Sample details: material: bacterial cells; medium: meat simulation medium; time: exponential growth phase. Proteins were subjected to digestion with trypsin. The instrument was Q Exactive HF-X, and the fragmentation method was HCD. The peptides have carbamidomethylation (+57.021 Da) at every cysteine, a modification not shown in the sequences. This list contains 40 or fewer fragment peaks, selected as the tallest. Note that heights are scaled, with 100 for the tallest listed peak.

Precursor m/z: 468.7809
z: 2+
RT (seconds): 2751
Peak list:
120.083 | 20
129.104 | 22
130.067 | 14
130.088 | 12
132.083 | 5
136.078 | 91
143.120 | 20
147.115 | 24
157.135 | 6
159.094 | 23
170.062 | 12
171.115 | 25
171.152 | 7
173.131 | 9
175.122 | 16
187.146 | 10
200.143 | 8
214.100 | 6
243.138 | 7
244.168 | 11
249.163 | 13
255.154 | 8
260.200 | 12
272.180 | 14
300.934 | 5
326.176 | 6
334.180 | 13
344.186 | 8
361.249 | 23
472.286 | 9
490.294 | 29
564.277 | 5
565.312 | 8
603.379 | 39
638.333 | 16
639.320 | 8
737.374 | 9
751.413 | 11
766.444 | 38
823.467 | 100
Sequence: LGYLETLK [99%]
PTMs: none | Matched intensity: 66% | Bond coverage: 7 of 7 | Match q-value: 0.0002 | Measured neutral mass: 935.547 Da | Residues the ladder does not order: none
Fragment matches: [(129.104, "y(1)-H2O"), (130.088, "y(1)-NH3"), (136.078, "immonium Y"), (143.120, "a(2)"), (147.115, "y(1)"), (171.115, "b(2)"), (243.138, "LE internal"), (260.200, "y(2)"), (326.176, "LET-H2O internal"), (334.180, "b(3)"), (344.186, "LET internal"), (361.249, "y(3)"), (472.286, "y(4)-H2O"), (490.294, "y(4)"), (603.379, "y(5)"), (766.444, "y(6)"), (823.467, "y(7)")]